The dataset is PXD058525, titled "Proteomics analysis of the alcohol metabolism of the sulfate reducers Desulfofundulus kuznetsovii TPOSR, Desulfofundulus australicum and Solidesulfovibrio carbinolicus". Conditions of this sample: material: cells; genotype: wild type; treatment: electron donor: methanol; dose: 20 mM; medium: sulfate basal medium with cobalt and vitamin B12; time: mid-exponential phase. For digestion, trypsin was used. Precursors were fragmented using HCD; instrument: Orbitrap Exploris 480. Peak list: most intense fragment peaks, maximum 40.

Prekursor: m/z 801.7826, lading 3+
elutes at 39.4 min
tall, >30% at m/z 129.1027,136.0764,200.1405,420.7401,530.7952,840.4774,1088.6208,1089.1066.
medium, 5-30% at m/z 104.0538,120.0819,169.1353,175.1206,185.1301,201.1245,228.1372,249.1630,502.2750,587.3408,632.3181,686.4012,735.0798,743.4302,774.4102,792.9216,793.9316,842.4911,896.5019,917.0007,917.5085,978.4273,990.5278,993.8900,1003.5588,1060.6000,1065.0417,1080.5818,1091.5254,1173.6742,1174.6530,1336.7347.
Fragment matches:
175.1206	y1
686.4012	y7
743.4302	y8
840.4774	y9
420.7401	y9++
502.2750	y10++
1088.6208	y21++
228.1372	b2
200.1405	a2
136.0764	Imm-Y
Peptide: NIPVGTLVHNLELYPGGGGQLVR
Chance of being right: 0.90
Modified residues: none
Calculated monoisotopic mass: 2402.3070 Da
Error: +7.9 ppm
Matched intensity: 46%
Backbone bonds with an ion: 6 of 22
Residues the ladder does not order: N1-I2, P3-L13, G17-V22